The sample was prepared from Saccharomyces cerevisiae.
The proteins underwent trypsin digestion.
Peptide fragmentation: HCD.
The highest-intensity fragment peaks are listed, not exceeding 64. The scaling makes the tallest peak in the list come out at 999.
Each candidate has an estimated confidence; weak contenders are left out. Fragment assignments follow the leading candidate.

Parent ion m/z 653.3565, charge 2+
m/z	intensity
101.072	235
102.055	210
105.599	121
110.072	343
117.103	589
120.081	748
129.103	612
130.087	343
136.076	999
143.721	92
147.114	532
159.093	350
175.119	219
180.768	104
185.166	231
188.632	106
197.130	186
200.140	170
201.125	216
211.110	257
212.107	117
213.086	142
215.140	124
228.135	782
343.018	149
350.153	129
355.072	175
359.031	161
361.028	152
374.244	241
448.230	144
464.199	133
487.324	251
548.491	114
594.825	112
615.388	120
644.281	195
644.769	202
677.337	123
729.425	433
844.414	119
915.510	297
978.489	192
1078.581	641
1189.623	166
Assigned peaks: 101.072 (immonium Q), 129.103 (y1-H2O), 130.087 (y1-NH3), 136.076 (immonium Y), 147.114 (y1), 159.093 (immonium W), 200.140 (a2), 211.110 (b2-NH3), 228.135 (b2), 350.153 (YW internal), 374.244 (y3), 464.199 (YWN internal), 487.324 (y4), 615.388 (y5), 729.425 (y6), 915.510 (y7), 1078.581 (y8), 1189.623 (y9-NH3)
Shortlist:
1) VQYWNQLNLK (confidence 99%)
Formula: C61H92N16O16 | Mass error: +8.2 ppm | Explained intensity: 55% | Cleavages seen: 7 of 9 | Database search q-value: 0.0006 | Protein match: Phosphatidate cytidylyltransferase, mitochondrial (TAM41, P53230) | Neutral mass: 1304.698 Da | Order taken from the database: V1-Q2, N8-L9